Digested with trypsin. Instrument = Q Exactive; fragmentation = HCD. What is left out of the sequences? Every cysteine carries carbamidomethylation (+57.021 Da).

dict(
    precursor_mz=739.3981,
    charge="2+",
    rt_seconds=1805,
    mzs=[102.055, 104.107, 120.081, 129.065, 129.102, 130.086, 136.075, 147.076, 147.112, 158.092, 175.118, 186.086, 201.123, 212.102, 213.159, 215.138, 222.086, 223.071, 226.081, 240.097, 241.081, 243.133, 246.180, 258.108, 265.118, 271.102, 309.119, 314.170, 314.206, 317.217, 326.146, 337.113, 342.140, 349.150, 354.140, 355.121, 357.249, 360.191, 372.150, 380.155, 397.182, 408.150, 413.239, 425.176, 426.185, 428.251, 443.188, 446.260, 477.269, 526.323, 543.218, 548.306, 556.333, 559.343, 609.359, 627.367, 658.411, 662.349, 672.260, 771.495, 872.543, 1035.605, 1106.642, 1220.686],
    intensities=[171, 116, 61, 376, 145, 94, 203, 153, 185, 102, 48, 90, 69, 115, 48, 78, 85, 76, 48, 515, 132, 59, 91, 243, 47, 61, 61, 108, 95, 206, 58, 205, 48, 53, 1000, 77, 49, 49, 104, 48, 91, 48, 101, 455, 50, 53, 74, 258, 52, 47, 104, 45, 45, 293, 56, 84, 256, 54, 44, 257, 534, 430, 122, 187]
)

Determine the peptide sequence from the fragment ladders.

The 2+ precursor at m/z 739.3981 corresponds to a neutral mass of 1476.782 Da.

In the y series, reading runs from the C-terminus and begins at water plus a proton (19.018):
y1 147.112: +128.094 = K
y2 246.180: +99.068 = V
y3 317.217: +71.037 = A
y4 446.260: +129.043 = E
y5 559.343: +113.083 = L/I
y6 658.411: +99.068 = V
y7 771.495: +113.084 = L/I
y8 872.543: +101.048 = T
y9 1035.605: +163.062 = Y
y10 1106.642: +71.037 = A
y11 1220.686: +114.044 = N
From the final y ion to the full peptide (MH+): 257.10 = a gap consistent with A + W, or C(+57.02) + P, or E + Q

Stepping through the b ions from the N-terminus, beginning from a proton (1.007):
b2 258.108: +257.101 = a gap consistent with A + W, or C(+57.02) + P, or E + Q
b3 372.150: +114.042 = N
b4 443.188: +71.038 = A

Sequence with mass gaps: <gap 257.101>NAYTLVLEAVK. Each L may be isoleucine.

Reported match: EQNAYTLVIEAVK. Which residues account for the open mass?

257.101 Da is EQ, whose residues add up to 257.101.
Calculated mass 1476.782 Da; observed 1476.782 Da.

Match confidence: secure, 99%
Peak labels: b(3)-18 (354.140), y(8) (872.543), b(2)-18 (240.097), b(4)-18 (425.176), y(9) (1035.605), y(5) (559.343), y(4) (446.260), y(7) (771.495), y(6) (658.411), b(2) (258.108), y(3) (317.217), imm(Y) (136.075), y(11) (1220.686), y(1) (147.112), a(1) (102.055), y(1)-18 (129.102), b(2)-17 (241.081), y(10) (1106.642), internal-IEA (314.170), b(3) (372.150), internal-NA-28 (158.092), internal-VIEA (413.239), internal-TLV (314.206), y(1)-17 (130.086), y(2) (246.180), internal-NA (186.086), internal-TL (215.138), b(3)-17 (355.121), b(4) (443.188), internal-IE (243.133), y(4)-18 (428.251), internal-NAY (349.150), internal-YTLV (477.269), internal-LV (213.159), internal-YT (265.118)